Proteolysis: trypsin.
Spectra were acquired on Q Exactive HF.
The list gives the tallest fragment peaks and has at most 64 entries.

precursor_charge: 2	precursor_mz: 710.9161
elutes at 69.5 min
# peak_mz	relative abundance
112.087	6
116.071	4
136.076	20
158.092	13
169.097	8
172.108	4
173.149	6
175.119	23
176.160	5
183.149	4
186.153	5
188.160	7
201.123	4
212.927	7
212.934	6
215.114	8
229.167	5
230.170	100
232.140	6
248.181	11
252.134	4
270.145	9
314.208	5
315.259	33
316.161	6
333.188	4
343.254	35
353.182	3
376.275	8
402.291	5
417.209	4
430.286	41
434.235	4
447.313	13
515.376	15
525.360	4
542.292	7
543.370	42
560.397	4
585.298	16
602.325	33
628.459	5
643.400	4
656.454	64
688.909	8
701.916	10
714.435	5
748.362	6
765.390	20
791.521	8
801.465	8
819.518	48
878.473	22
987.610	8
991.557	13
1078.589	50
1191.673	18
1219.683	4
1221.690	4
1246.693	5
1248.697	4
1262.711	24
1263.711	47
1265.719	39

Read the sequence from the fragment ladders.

Precursor: m/z 710.9161; charge: 2+; neutral mass: 1419.818 Da.

y series | from C-terminus | start H2O + H+ (19.018):
y1 175.119: +156.101 = R
y2 232.140: +57.021 = G
y3 333.188: +101.048 = T
y4 434.235: +101.047 = T
y6 602.325: +168.090 = possibly A + P
y7 765.390: +163.065 = Y
y8 878.473: +113.083 = L/I
y9 991.557: +113.084 = L/I
y10 1078.589: +87.032 = S
Between the last y ion and the whole peptide (MH+): 342.24 = L/I with the terminal +229.16

b ions in order from the N-terminus, measured from a proton (1.007):
b1 343.254: +342.247 = L/I with the terminal +229.16
b2 430.286: +87.032 = S
b3 543.370: +113.084 = L/I
b4 656.454: +113.084 = L/I
b5 819.518: +163.064 = Y
b7 987.610: +168.092 = possibly A + P

These steps get as far as [TMT6plex]-LSLLY[gap 168.092]TTGR, leaving the gaps open. Mass does not tell L from I, so L stands for either.

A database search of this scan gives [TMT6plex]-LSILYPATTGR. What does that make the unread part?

Gap 168.092 -> PA (168.090)
Peptide mass: 1419.829 Da (calculated).

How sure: very high
Annotated peaks: cleaved tag at 230.170 | b4+ at 656.454 | y10+ at 1078.589 | b5+ at 819.518 | b3+ at 543.370 | b2+ at 430.286 | b1+ at 343.254 | y6+ at 602.325 | a1+ at 315.259 | y1+ at 175.119 | y8+ at 878.473 | imm Y at 136.076 | y7+ at 765.390 | y6-NH3+ at 585.298 | a3+ at 515.376 | y9+ at 991.557 | y1-NH3+ at 158.092 | precursor-H2O++ at 701.916 | internal-PAT at 270.145 | a5+ at 791.521 | y2-NH3+ at 215.114 | b7+ at 987.610 | internal-PA at 169.097 | y2+ at 232.140 | y3-NH3+ at 316.161 | imm R-NH3 at 112.087 | y7-NH3+ at 748.362 | a4+ at 628.459 | a2+ at 402.291 | internal-SIL at 314.208 | y4+ at 434.235 | b3-H2O+ at 525.360 | internal-PAT-H2O at 252.134 | internal-SI at 201.123 | y3+ at 333.188 | y4-NH3+ at 417.209